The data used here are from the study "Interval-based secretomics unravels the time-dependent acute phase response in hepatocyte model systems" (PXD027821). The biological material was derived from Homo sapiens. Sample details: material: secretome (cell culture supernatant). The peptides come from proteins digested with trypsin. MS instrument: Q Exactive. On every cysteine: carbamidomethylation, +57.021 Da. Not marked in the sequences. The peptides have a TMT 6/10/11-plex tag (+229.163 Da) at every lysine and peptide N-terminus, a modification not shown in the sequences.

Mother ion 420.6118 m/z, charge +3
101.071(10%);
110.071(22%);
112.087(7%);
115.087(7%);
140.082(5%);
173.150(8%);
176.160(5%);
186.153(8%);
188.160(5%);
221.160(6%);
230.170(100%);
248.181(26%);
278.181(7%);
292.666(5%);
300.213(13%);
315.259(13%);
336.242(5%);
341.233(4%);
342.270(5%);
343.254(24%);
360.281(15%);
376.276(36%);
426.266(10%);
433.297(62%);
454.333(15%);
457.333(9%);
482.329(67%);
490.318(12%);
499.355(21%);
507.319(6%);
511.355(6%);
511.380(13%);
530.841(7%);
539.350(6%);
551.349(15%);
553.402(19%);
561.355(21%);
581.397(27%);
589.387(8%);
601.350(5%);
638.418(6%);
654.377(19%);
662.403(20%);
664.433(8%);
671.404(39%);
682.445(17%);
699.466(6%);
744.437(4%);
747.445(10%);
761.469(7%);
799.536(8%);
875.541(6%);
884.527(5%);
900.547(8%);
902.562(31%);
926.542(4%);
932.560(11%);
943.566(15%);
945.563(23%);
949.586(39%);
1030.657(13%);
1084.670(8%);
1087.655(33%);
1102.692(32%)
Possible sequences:
* IRVTQGK - secure, 98%
Mods: only the fixed ones; Calculated monoisotopic mass: 1258.8127 Da; Mass error: +0.7 ppm; Matched intensity: 43%; Cleavages seen: 6 of 6; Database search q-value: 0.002; Order not shown by the fragments: none
Peak assignments:
376.276: y1
433.297: y2
561.355: y3
662.403: y4
761.469: y5
343.254: b1
499.355: b2
699.466: b4
900.547: y6-NH3
482.329: b2-NH3
581.397: b3-NH3
682.445: b4-NH3
341.233: b4-H2O++
315.259: a1
101.071: immonium Q
112.087: immonium R-NH3
230.170: cleaved tag